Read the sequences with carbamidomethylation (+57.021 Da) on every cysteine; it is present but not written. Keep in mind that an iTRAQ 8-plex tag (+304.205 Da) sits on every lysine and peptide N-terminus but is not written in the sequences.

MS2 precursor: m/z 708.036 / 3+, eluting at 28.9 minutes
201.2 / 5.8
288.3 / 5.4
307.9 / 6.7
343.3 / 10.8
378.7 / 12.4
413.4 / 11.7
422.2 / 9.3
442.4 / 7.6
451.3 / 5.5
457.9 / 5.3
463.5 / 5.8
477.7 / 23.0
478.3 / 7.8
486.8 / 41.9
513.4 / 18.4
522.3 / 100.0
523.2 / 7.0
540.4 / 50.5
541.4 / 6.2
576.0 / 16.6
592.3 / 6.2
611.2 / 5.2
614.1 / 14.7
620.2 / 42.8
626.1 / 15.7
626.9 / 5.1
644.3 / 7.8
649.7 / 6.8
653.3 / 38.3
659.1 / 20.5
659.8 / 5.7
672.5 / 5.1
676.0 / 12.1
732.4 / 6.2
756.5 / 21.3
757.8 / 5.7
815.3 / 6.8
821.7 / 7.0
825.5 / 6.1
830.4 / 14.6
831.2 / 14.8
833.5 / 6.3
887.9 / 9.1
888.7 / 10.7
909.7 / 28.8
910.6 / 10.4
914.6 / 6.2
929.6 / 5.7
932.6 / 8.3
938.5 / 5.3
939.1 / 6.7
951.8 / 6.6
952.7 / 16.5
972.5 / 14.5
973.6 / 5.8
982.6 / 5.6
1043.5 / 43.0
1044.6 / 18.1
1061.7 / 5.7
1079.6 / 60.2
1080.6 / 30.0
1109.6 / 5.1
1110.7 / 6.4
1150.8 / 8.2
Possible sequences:
  HGDAASEAPSKDTVE (prob. 99%)
Modifications: only the fixed ones
Share of listed intensity explained: 60%
Backbone bonds with an ion: 11 of 14
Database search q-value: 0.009
Source protein: Chromogranin-A (Chga, P10354)
Precursor neutral mass: 2121.086 Da
Peptide ends: one end was not made by the enzyme
Residues the ladder does not order: G2-A4, S10-K11
Annotation:
ion	m/z
y6	982.6
y7	1079.6
y7^2	540.4
y8	1150.8
y8^2	576.0
b1	442.4
b4^2	343.3
b5	756.5
b5^2	378.7
b6^2	422.2
b7	972.5
b7^2	486.8
b8	1043.5
b8^2	522.3
b11^2	830.4
b12^2	887.9
b13^2	938.5
b13^3	626.1
b14^3	659.1
b7-H2O^2	477.7
b8-H2O^2	513.4
b13-H2O^2	929.6
b7 isotope	973.6
b8 isotope	1044.6
y7 isotope	1080.6

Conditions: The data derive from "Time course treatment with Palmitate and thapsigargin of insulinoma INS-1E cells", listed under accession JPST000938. Derived from Rattus rattus. Sample conditions: material: INS-1E insulinoma cells; strain: INS-1E. The proteins underwent trypsin digestion. Spectra were acquired by CID fragmentation; the instrument was LTQ Orbitrap Velos. Fragment m/z values are accurate only to about 0.5.